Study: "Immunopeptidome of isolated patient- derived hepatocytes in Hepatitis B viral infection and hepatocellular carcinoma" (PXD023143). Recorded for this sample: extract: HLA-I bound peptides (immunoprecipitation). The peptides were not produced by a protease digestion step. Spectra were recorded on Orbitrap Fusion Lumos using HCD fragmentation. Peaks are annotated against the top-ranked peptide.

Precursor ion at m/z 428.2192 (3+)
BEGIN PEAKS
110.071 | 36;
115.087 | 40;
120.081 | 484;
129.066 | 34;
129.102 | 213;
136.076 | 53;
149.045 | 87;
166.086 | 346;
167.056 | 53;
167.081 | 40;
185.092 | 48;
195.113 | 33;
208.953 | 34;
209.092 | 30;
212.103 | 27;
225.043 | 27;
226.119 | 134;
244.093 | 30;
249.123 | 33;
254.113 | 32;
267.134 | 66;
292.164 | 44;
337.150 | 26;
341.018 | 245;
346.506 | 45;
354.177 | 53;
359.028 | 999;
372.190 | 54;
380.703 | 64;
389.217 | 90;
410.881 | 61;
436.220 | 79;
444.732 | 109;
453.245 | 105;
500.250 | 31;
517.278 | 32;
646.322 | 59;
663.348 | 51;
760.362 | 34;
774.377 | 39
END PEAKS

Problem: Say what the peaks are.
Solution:
166.086	y1+ +F
267.134	y2+ +T
292.164	b2+ +KY
663.348	b5+ +KDQ
380.703	b6++ +P
444.732	b7++ +Q
249.123	y2-H2O+
517.278	b4-H2O+
646.322	b5-NH3+
372.190	b6-NH3++
436.220	b7-NH3++
500.250	b8-NH3++
354.177	internal QPQ
120.081	F immonium
136.076	Y immonium

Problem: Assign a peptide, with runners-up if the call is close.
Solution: KYKDQPQQTF (0.99)

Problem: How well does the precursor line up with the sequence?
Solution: Error +0.3 ppm vs. calculated m/z 428.2191.